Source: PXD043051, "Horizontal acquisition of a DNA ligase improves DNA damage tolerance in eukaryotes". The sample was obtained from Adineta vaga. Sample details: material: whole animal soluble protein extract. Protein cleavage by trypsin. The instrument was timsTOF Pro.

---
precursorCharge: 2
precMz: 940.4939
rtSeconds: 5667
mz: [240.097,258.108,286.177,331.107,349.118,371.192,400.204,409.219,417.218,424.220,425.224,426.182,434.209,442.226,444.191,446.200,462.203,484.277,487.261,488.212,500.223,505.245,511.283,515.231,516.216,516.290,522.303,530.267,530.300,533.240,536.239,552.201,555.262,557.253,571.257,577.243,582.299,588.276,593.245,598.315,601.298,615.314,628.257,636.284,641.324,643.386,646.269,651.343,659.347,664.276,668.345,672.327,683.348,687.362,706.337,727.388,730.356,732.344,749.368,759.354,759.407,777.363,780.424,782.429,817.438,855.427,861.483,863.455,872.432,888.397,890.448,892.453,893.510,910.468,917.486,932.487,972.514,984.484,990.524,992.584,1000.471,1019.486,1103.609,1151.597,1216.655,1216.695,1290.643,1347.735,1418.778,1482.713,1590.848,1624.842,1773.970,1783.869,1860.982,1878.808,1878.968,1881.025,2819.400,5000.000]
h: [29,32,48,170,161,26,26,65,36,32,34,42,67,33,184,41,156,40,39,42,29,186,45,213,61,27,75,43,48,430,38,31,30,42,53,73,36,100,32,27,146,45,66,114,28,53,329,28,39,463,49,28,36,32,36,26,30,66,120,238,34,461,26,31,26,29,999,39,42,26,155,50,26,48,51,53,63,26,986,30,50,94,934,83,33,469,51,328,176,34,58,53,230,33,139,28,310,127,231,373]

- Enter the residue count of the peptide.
  Its length is 16 residues.

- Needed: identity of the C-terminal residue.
  Arginine (R).

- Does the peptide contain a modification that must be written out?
  Affirmative: carbamidomethylation on C2.

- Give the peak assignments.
  - 409.22: y3 +YAR
- 522.30: y4 +L
- 651.34: y5 +E
- 861.48: y7 +PI
- 990.52: y8 +E
- 1103.61: y9 +I
- 1216.70: y10 +L
- 1347.74: y11 +M
- 1418.78: y12 +A
- 349.12: b3 +SC(cam)T
- 462.20: b4 +L
- 533.24: b5 +A
- 664.28: b6 +M
- 777.36: b7 +L
- 890.45: b8 +I
- 1019.49: b9 +E
- 972.51: y8-H2O
- 331.11: b3-H2O
- 444.19: b4-H2O
- 515.23: b5-H2O
- 646.27: b6-H2O
- 759.35: b7-H2O
- 872.43: b8-H2O
- 434.21: a4
- 505.25: a5
- 636.28: a6
- 749.37: a7
- 286.18: int(TLA)
- 417.22: int(TLAM)
- 487.26: int(MLIE)

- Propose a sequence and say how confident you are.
  SC(cam)TLAMLIEPIELYAR (confidence 99%)